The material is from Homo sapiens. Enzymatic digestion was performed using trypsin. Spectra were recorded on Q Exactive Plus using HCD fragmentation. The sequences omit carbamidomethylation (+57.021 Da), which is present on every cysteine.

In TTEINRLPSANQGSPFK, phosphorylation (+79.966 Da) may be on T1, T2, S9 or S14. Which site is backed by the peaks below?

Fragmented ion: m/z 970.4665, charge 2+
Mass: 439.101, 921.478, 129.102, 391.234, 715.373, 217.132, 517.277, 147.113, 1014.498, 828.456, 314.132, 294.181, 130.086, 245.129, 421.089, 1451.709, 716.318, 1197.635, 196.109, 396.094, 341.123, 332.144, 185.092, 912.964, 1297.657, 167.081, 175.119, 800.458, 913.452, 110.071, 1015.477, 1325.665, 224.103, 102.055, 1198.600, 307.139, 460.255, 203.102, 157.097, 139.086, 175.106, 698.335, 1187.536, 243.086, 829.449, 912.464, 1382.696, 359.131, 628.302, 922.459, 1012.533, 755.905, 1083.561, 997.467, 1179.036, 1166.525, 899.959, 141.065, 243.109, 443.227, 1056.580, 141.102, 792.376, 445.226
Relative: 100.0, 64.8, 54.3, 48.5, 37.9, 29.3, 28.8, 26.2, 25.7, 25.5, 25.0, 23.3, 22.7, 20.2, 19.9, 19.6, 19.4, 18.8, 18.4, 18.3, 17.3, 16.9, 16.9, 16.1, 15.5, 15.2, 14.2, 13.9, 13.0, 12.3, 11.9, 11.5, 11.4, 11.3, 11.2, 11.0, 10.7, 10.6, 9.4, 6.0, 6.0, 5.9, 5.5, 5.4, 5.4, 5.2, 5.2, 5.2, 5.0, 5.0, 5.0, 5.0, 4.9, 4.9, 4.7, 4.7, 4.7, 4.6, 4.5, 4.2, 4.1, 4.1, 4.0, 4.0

Site assignment: S14 (TTEINRLPSANQGS(+79.97)PFK). b11+ at 1197.635, b12+ at 1325.665 and b13+ at 1382.696 will fit S14 but will not fit S9. Checked against b6+ at 715.373, b7+ at 828.456 and b11+ at 1197.635: S14 fits, no fit for T2. With the modification on S14 there is a fit to b6+ at 715.373, b7+ at 828.456 and b11+ at 1197.635; with it on T1 there is not.

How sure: near certain
Marked peaks: 921.478 -> precursor-H3PO4++, 129.102 -> y1-H2O+, 391.234 -> y3+, 715.373 -> b6+, 217.132 -> internal-PF-CO, 517.277 -> y5-H3PO4+, 147.113 -> y1+, 1014.498 -> y10-H3PO4+, 828.456 -> b7+, 314.132 -> b3-H2O+, 294.181 -> y2+, 130.086 -> y1-NH3+, 245.129 -> internal-PF, 1451.709 -> b14-H3PO4+, 1197.635 -> b11+, 332.144 -> b3+, 185.092 -> b2-H2O+, 800.458 -> a7+, 1325.665 -> b12+, 102.055 -> imm E, 460.255 -> y4-H3PO4+, 203.102 -> b2+, 175.106 -> a2+, 698.335 -> b6-NH3+, 1382.696 -> b13+, 1012.533 -> b9+, 755.905 -> y14-H3PO4++, 1083.561 -> b10+, 243.109 -> internal-NQ, 445.226 -> b4+